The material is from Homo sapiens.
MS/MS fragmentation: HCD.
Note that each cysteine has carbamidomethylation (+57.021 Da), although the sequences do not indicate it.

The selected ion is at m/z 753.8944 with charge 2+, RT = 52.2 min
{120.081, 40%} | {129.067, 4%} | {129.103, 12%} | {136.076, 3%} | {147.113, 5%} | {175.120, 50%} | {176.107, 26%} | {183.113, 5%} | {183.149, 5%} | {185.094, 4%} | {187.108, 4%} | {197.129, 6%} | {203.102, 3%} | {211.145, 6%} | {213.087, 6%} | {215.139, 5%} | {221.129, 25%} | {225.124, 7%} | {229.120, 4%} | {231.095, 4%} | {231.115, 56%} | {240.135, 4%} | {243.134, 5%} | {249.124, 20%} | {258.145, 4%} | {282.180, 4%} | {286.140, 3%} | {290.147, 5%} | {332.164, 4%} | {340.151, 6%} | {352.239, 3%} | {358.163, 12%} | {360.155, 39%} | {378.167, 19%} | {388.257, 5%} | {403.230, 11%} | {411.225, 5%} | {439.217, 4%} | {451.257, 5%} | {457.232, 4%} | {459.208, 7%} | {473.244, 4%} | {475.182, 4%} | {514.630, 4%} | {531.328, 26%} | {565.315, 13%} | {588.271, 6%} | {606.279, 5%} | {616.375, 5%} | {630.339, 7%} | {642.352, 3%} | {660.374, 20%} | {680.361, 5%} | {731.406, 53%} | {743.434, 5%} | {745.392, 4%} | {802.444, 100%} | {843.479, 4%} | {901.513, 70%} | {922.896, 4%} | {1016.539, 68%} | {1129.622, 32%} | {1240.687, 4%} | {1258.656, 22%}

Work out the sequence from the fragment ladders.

At charge 2+, a precursor m/z of 753.8944 gives a neutral mass of 1505.774 Da.

Take water plus a proton (19.018) as the start and read the y series from the C-terminus:
y1 175.120: +156.102 = R
y2 290.147: +115.027 = D
y3 403.230: +113.083 = L/I
y4 531.328: +128.098 = K
y5 660.374: +129.046 = E
y6 731.406: +71.032 = A
y7 802.444: +71.038 = A
y8 901.513: +99.069 = V
y9 1016.539: +115.026 = D
y10 1129.622: +113.083 = L/I
y11 1258.656: +129.034 = E
Last y ion to whole peptide (MH+): 248.13 = tentatively F + T, order unknown

Take a proton (1.007) as the start and read the b series from the N-terminus:
b2 249.124: +248.117 = tentatively F + T, order unknown
b3 378.167: +129.043 = E
b5 606.279: +228.112 = tentatively D + L/I, or E + V, or M + P, order unknown

Sequence with mass gaps: {248.117}ELDVAAEKLDR. Mass does not tell L from I, so L stands for either.

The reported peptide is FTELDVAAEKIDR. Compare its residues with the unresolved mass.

FT weighs 248.116, for the gap of 248.117.
Total: 1505.773 Da calculated, 1505.774 Da from the precursor.

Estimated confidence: confident
Ions assigned: y7 = 802.44, y8 = 901.51, y9 = 1016.54, b2-18 = 231.12, y6 = 731.41, y1 = 175.12, immonium F = 120.08, b3-18 = 360.16, y10 = 1129.62, y4 = 531.33, a2 = 221.13, y11 = 1258.66, y5 = 660.37, b2 = 249.12, b3 = 378.17, y10^2 = 565.32, internal ELD = 358.16, y3 = 403.23, internal EL-18 = 225.12, internal TELD = 459.21, internal ELD-18 = 340.15, b5-18 = 588.27, internal EL = 243.13, y8^2 = 451.26, y12^2 = 680.36, y2 = 290.15, b5 = 606.28, internal EL-28 = 215.14, internal EK = 258.15, b4-18 = 473.24, internal ELDV = 457.23, internal EK-18 = 240.14, internal LD = 229.12, internal DVA = 286.14, y5-18 = 642.35